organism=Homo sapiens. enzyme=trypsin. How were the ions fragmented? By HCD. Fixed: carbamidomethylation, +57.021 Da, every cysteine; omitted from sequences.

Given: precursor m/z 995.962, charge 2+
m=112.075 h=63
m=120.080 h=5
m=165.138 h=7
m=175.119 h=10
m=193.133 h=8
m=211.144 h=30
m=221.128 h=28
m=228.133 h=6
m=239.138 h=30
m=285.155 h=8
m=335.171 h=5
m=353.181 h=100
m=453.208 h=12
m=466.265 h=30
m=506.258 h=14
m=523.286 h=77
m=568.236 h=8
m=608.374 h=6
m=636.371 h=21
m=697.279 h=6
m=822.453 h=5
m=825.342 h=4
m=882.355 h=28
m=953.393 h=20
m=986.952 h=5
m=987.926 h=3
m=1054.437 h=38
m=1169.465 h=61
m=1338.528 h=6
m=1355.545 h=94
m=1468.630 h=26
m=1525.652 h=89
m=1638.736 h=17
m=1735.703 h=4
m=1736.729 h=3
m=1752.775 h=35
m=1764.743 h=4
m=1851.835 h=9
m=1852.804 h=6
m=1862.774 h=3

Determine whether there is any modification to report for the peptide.
Yes, it is modified: acetylation on the N-terminus.

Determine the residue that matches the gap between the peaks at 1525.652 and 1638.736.
The spacing comes out at 113.084. That corresponds to leucine or isoleucine (L/I), residue mass 113.084.

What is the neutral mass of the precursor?
It comes to 1989.909 Da, via (m/z − 1.00728) × 2.

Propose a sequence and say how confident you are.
{"[+42.0106]-PVNLGLWDTAGQEDYDR": "99%"}

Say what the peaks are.
  112.075 a1
  175.119 y1
  211.144 a2
  221.128 b2-H2O
  228.133 int NL
  239.138 b2
  285.155 int NLG
  335.171 b3-H2O
  353.181 b3
  453.208 y3
  466.265 b4
  506.258 b5-NH3
  523.286 b5
  568.236 y4
  608.374 a6
  636.371 b6
  697.279 y5
  822.453 b7
  825.342 y6
  882.355 y7
  953.393 y8
  986.952 precursor-H2O 2+
  1054.437 y9
  1169.465 y10
  1338.528 y11-NH3
  1355.545 y11
  1468.630 y12
  1525.652 y13
  1638.736 y14
  1752.775 y15
  1851.835 y16